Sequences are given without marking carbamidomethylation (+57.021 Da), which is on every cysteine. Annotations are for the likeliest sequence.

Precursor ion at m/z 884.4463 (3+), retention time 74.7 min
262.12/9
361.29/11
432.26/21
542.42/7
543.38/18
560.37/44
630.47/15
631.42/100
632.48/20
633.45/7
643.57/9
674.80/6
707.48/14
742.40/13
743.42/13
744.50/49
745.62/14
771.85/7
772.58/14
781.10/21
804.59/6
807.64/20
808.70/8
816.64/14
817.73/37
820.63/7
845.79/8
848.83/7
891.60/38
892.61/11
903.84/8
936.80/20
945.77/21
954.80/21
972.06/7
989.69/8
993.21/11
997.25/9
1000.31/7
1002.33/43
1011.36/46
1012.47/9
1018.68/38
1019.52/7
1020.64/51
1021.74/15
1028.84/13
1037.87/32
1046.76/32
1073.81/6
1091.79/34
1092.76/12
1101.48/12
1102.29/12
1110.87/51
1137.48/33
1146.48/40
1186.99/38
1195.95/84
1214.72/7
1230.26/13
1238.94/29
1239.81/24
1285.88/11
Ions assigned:
631.42 → y6
1195.95 → b23++
1020.64 → y9
1110.87 → b21++
744.50 → y7
1011.36 → b19++
560.37 → y5
1146.48 → b22++
1018.68 → b10
891.60 → y8
817.73 → y15++
1091.79 → y10
1046.76 → b20++
945.77 → b18-H2O++
781.10 → b15++
954.80 → b18++
432.26 → y4
632.48 → y6 iso1
807.64 → b16-H2O++
543.38 → y5-NH3
630.47 → b6
1021.74 → y9 iso1
816.64 → b16++
745.62 → y7 iso1
707.48 → b14++
1230.26 → b24-H2O++
743.42 → b7
1092.76 → y10 iso1
361.29 → y3
892.61 → y8 iso1
262.12 → y2
643.57 → b13++
1019.52 → b10 iso1
1214.72 → b12
542.42 → y5-H2O
Suggested sequence: TREGADLGSMPVAQFAEFLAQAVSR
Est. probability: 0.99
Calculated monoisotopic mass: 2650.3173 Da
Bond coverage: 15 of 24
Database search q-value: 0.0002
Neutral mass: 2650.317 Da

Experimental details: Digestion enzyme: trypsin. Fragment tolerance: 0.5 m/z.